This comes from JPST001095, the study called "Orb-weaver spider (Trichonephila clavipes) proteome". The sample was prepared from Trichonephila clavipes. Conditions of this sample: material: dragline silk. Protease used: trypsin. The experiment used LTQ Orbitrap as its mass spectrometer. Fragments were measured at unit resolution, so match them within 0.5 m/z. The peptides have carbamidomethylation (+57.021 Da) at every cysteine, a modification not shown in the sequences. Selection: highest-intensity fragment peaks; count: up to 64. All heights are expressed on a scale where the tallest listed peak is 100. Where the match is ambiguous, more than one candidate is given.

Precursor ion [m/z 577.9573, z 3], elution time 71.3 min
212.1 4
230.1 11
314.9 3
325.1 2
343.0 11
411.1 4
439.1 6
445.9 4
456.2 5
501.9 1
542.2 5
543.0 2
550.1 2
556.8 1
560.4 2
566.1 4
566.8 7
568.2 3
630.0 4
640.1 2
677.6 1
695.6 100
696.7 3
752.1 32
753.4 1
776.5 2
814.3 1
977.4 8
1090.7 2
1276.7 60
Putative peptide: DNIIEGISNPEM[+15.9949]QKK
Certainty: near certain
Formula: C72H122N20O27S | From protein: Spider silk-constituting element SpiCE-NMa1 (SpiCE-NMa1, A0A8X6WFD3) | Position in protein: 72-86 | Observed mass: 1730.850 Da | Residues whose order the peaks leave open: D1-N2, E5-G6, P10-K15
Peak identities:
- b_2-18, 212.1
- b_2, 230.1
- b_3, 343.0
- b_4-17, 439.1
- y_7^2+, 445.9
- b_4, 456.2
- b_5-17, 568.2
- y_11-18^2+, 630.0
- y_12^2+, 695.6
- y_13^2+, 752.1
- y_6, 776.5
- y_8, 977.4
- y_9, 1090.7
- y_11, 1276.7